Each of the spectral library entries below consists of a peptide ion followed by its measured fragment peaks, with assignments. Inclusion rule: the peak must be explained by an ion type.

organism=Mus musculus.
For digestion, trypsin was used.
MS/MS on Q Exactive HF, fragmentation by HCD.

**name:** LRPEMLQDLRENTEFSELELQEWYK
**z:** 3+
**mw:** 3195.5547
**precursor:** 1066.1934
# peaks
Mz 101.07 Int 51 "immonium Q"
Mz 102.06 Int 93 "immonium E"
Mz 120.08 Int 62 "immonium F"
Mz 129.10 Int 241 "y1-H2O"
Mz 130.09 Int 202 "y1-NH3"
Mz 136.08 Int 218 "immonium Y"
Mz 147.11 Int 373 "y1"
Mz 159.09 Int 622 "immonium W"
Mz 242.15 Int 74 "int. LQ"
Mz 243.13 Int 45 "int. EL"
Mz 253.17 Int 442 "b2-NH3"
Mz 258.11 Int 106 "int. QE"
Mz 270.19 Int 337 "b2"
Mz 292.17 Int 82 "y2-H2O"
Mz 310.18 Int 641 "y2"
Mz 371.19 Int 78 "int. ELQ"
Mz 496.25 Int 460 "y3"
Mz 607.29 Int 48 "y4-H2O"
Mz 625.30 Int 233 "y4"
Mz 626.84 Int 52 "b10 2+"
Mz 627.34 Int 53 "b10 2+ 13C"
Mz 736.33 Int 51 "y5-NH3"
Mz 753.35 Int 123 "y5"
Mz 863.43 Int 195 "b14 2+"
Mz 866.44 Int 152 "y6"
Mz 936.97 Int 110 "b15 2+"
Mz 980.49 Int 56 "b16 2+"
Mz 983.50 Int 1000 "b8"
Mz 995.48 Int 73 "y7"
Mz 1045.00 Int 266 "b17 2+"
Mz 1060.19 Int 75 "prec-H2O 3+"
Mz 1060.52 Int 253 "prec-NH3 3+"
Mz 1101.55 Int 169 "b18 2+"
Mz 1107.54 Int 804 "y17 2+"
Mz 1166.07 Int 437 "b19 2+"
Mz 1222.62 Int 193 "b20 2+"
Mz 1286.64 Int 184 "b21 2+"
Mz 1351.16 Int 524 "b22 2+"
Mz 1444.20 Int 197 "b23 2+"
Mz 1464.19 Int 169 "y23 2+"
Mz 1525.73 Int 98 "b24 2+"
END
Conf.: 99%